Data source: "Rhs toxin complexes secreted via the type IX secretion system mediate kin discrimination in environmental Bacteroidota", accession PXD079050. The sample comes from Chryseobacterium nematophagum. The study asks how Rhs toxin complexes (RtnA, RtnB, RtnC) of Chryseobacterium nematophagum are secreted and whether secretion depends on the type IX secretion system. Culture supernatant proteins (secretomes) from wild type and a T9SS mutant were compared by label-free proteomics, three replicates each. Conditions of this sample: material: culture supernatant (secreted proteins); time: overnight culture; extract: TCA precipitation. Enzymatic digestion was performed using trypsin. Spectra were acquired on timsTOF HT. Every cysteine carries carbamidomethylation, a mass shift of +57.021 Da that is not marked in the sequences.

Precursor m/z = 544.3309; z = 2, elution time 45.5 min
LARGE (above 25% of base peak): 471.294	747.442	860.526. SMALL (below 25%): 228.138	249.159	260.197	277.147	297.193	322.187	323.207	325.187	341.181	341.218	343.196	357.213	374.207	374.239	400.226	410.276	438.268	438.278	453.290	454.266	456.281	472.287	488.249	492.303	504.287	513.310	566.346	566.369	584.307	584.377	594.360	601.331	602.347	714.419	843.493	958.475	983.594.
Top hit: NILYIPNIK (prob. 99%)
Calculated monoisotopic mass: 1086.6437 Da; Intensity explained: 85%; Bond coverage: 6 of 8; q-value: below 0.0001; Residues the ladder does not order: N1-I2, I8-K9
Ion assignments:
228.138: b(2)+
260.197: y(2)+
323.207: b(3)-H2O+
325.187: int IPN
341.218: b(3)+
357.213: y(3)-NH3+
374.207: int YIP
374.239: y(3)+
454.266: y(4)-NH3+
471.294: y(4)+
488.249: int YIPN
504.287: b(4)+
584.377: y(5)+
714.419: b(6)+
747.442: y(6)+
843.493: y(7)-NH3+
860.526: y(7)+